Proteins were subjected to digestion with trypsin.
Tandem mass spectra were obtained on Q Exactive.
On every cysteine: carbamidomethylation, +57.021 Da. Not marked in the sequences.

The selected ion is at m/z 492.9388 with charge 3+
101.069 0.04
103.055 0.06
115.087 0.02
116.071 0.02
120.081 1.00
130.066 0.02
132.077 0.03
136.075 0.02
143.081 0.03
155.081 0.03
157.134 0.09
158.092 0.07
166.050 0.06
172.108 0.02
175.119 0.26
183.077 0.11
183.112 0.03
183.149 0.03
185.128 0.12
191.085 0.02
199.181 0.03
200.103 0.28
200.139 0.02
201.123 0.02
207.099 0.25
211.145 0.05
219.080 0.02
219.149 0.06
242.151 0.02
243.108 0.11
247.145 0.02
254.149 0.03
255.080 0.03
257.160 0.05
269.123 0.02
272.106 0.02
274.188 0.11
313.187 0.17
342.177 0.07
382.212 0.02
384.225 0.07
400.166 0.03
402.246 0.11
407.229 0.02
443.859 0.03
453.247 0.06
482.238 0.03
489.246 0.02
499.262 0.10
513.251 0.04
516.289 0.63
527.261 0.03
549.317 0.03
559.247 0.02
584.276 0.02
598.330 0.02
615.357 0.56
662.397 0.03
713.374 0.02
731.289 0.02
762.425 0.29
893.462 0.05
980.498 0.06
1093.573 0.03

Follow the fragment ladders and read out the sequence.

The precursor appears at m/z 492.9388 with charge 3+; its neutral mass is 1475.795 Da.

Reading from the C-terminal end, the y series starts at water plus a proton (19.018):
y1 175.119: +156.101 = R
y2 274.188: +99.069 = V
y3 402.246: +128.058 = Q
y4 516.289: +114.043 = N
y5 615.357: +99.068 = V
y6 762.425: +147.068 = F
y7 893.462: +131.037 = M
y8 980.498: +87.036 = S
y9 1093.573: +113.075 = L/I
Mass difference, last y ion to MH+: 383.23 = a gap (residues unknown)

In the b series, reading runs from the N-terminus and begins at a proton (1.007):
b2 200.103: +199.096 = possibly A + Q
b3 313.187: +113.084 = L/I
b4 384.225: +71.038 = A

These singly charged ions give only part of the sequence: <199.096>LALSMFVNQVR. Any L could be I.

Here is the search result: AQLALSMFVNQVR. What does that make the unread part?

199.096: AQ, 199.096 by calculation
Calculated mass 1475.792 Da; observed 1475.795 Da.

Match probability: 99%
Peak identities: imm. F 120.081; y4 516.289; y5 615.357; y6 762.425; b2 200.103; y1 175.119; b3 313.187; int. LA 185.128; b2-17 183.077; int. NQ 243.108; y2 274.188; y3 402.246; y4-17 499.262; int. LA-28 157.134; b4 384.225; int. VNQ 342.177; y1-17 158.092; y8 980.498; int. FV-28 219.149; y7 893.462; y2-17 257.160; y9 1093.573; y8-17^2 482.238; int. LS-18 183.112; int. SM-28 191.085; int. QL 242.151; a2 172.108; int. FV 247.145; int. SM 219.080; y5-17 598.330; int. FVNQ 489.246; int. LS 201.123